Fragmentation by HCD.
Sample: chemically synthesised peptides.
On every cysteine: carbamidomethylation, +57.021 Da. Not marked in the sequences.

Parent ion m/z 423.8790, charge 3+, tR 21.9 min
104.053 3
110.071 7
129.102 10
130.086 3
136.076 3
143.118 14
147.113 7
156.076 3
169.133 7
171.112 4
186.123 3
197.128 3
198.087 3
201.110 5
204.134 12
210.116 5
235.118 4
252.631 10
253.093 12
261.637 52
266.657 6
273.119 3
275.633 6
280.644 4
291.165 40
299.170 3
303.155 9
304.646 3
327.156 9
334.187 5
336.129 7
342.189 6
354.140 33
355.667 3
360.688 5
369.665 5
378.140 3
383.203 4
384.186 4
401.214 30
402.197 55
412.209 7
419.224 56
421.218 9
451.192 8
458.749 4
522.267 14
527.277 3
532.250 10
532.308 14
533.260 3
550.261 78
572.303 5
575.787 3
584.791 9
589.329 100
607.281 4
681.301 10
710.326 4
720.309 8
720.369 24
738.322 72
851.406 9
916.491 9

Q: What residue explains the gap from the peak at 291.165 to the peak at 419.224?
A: The gap equals 128.059 and corresponds to glutamine (Q), which has a residue mass of 128.059.

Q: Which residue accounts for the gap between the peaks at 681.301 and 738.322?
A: Peak-to-peak difference 57.021; matches glycine (G), residue mass 57.021.

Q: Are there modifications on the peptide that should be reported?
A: No modification to report.

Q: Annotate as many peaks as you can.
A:
mz,ion
104.05,M immonium
110.07,H immonium
129.10,y1-H2O
130.09,y1-NH3
143.12,internal GI-CO
147.11,y1
169.13,internal PV-CO
171.11,internal GI
186.12,y2-H2O
197.13,internal PV
201.11,y4-H2O 2+
204.13,y2
210.12,y4 2+
235.12,internal HP
253.09,internal DH
266.66,y5 2+
273.12,internal QSG
275.63,b5 2+
291.17,y3
299.17,internal GIQ
334.19,internal HPV
336.13,b3-H2O
354.14,b3
360.69,y7 2+
369.67,b7 2+
401.21,y4-H2O
402.20,y4-NH3
419.22,y4
451.19,b4
458.75,y9 2+
522.27,a5
527.28,y10 2+
532.25,b5-H2O
532.31,y5
550.26,b5
572.30,y6-NH3
575.79,y11-H2O 2+
584.79,y11 2+
589.33,y6
681.30,b6
710.33,a7
720.31,b7-H2O
720.37,y7
738.32,b7
851.41,b8
916.49,y9

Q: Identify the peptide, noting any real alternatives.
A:
1) TDHPVMGIQSGK 99%

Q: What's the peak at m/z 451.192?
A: The peak at m/z 451.192 is the ion b4, which here means the first 4 residues (TDHP), charge 1+.

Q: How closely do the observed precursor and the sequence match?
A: The m/z calculates to 423.8801, so the error is -2.5 ppm.

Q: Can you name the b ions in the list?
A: b3, b4, b5, b6, b7 and b8.

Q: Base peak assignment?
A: The ion at m/z 589.329 is y6, corresponding to the last 6 residues (GIQSGK), charge 1+.